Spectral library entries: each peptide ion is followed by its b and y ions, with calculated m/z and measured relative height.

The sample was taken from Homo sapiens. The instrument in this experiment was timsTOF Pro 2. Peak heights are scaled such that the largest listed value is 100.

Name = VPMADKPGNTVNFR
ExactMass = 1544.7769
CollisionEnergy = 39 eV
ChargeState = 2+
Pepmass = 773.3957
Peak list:
399.21=37 "b4", 514.23=48 "b5", 535.30=11 "y4", 642.33=41 "b6",
796.40=81 "b8", 807.41=21 "y7", 904.46=100 "y8", 1032.56=35 "y9",
1147.59=24 "y10", 1218.62=26 "y11", 1224.60=24 "b12", 1349.66=22 "y12"

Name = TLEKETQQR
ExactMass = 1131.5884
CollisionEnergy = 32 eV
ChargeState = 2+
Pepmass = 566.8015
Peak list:
215.14=69 "b2", 303.18=21 "y2", 344.18=31 "b3", 431.24=10 "y3",
472.28=40 "b4", 532.28=79 "y4", 601.32=9 "b5", 661.33=100 "y5",
789.42=44 "y6", 918.46=85 "y7", 1031.55=41 "y8"

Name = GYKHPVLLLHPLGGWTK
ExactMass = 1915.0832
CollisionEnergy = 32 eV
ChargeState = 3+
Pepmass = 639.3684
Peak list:
349.19=53 "b3", 379.71=53 "y7²⁺", 434.24=31 "y3", 548.28=14 "y5",
579.84=14 "b10²⁺", 617.87=49 "y11²⁺", 661.37=18 "y6", 715.93=59 "y13²⁺",
741.93=88 "b14²⁺", 758.42=100 "y7", 908.54=37 "b8", 1008.56=60 "y9",
1021.62=87 "b9", 1158.68=13 "b10", 1234.73=31 "y11"

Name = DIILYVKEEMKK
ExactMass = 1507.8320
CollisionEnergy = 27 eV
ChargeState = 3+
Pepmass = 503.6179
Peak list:
406.25=50 "y3", 527.78=73 "y8²⁺", 535.29=85 "y4", 584.33=100 "y9²⁺",
664.33=30 "y5", 891.50=25 "y7", 1054.56=27 "y8"

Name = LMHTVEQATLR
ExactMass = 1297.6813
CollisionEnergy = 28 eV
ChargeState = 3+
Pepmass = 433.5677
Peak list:
288.20=31 "y2", 382.19=52 "b3", 389.25=44 "y3", 460.29=100 "y4",
483.24=48 "b4", 527.79=30 "y9²⁺", 582.31=12 "b5", 588.35=19 "y5",
593.31=4 "y10²⁺", 711.35=32 "b6", 717.39=25 "y6", 839.41=21 "b7",
917.51=4 "y8", 1054.56=12 "y9"

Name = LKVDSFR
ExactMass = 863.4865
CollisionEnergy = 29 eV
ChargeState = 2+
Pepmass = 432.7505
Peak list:
242.19=3 "b2", 322.19=20 "y2", 341.25=8 "b3", 409.22=89 "y3",
524.25=43 "y4", 623.31=100 "y5", 751.41=25 "y6"

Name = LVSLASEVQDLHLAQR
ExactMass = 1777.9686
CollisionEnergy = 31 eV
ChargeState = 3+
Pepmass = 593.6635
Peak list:
213.16=34 "b2", 300.19=40 "b3", 303.18=42 "y2", 374.21=45 "y3",
487.30=34 "y4", 490.77=59 "y8²⁺", 540.30=42 "y9²⁺", 604.82=42 "y10²⁺",
624.36=37 "y5", 648.34=55 "y11²⁺", 683.86=34 "y12²⁺", 737.44=100 "y6",
740.40=41 "y13²⁺", 783.92=37 "y14²⁺", 852.47=11 "y7", 980.53=50 "y8",
1079.60=23 "y9", 1208.64=25 "y10", 1295.67=10 "y11", 1366.71=27 "y12"

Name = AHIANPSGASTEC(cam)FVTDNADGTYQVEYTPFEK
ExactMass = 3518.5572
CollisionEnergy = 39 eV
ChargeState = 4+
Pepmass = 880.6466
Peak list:
423.22=51 "y3", 504.25=33 "b11²⁺", 507.27=33 "b5", 520.28=100 "y4",
604.32=85 "b6", 621.32=14 "y5", 771.85=30 "b15²⁺", 784.39=34 "y6",
822.38=19 "b16²⁺", 913.43=47 "y7", 1012.50=27 "y8", 1058.46=59 "b21²⁺",
1140.56=41 "y9", 1190.51=73 "b23²⁺", 1303.62=59 "y10", 1443.63=14 "b14",
1542.70=33 "b15"

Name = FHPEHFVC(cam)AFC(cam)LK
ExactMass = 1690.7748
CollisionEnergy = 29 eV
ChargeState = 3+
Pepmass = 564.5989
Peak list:
285.13=100 "b2", 567.30=55 "y4", 591.28=62 "y9²⁺", 638.33=76 "y5",
648.29=14 "b5", 798.36=14 "y6", 1181.56=15 "y9"

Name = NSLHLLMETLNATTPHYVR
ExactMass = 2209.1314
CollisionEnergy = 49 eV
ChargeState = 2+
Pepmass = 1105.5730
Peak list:
452.23=24 "b4", 565.31=100 "b5", 574.31=39 "y4", 671.36=42 "y5",
678.39=44 "b6", 772.41=16 "y6", 809.43=47 "b7", 873.46=32 "y7",
938.48=27 "b8", 944.49=11 "y8", 1058.54=47 "y9", 1171.62=35 "y10",
1272.67=40 "y11", 1337.69=23 "b12", 1401.71=13 "y12", 1532.75=11 "y13"

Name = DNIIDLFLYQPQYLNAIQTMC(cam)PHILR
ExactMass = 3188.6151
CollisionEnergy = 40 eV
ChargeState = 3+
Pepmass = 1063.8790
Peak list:
230.08=25 "b2", 343.16=100 "b3", 401.29=27 "y3", 456.25=23 "b4",
571.27=14 "b5", 578.29=8 "y9²⁺", 634.83=23 "y10²⁺", 635.40=8 "y5",
684.36=17 "b6", 727.37=14 "y12²⁺", 795.43=4 "y6", 831.42=33 "b7",
865.45=24 "y14²⁺", 926.47=23 "y7", 929.48=9 "y15²⁺", 944.51=11 "b8",
978.00=22 "y16²⁺", 1042.03=4 "y17²⁺", 1107.57=20 "b9", 1123.56=23 "y18²⁺",
1155.58=4 "y9", 1180.11=18 "y19²⁺", 1235.63=15 "b10", 1253.64=21 "y20²⁺",
1310.18=31 "y21²⁺", 1367.70=23 "y22²⁺", 1424.24=10 "y23²⁺", 1453.74=14 "y12"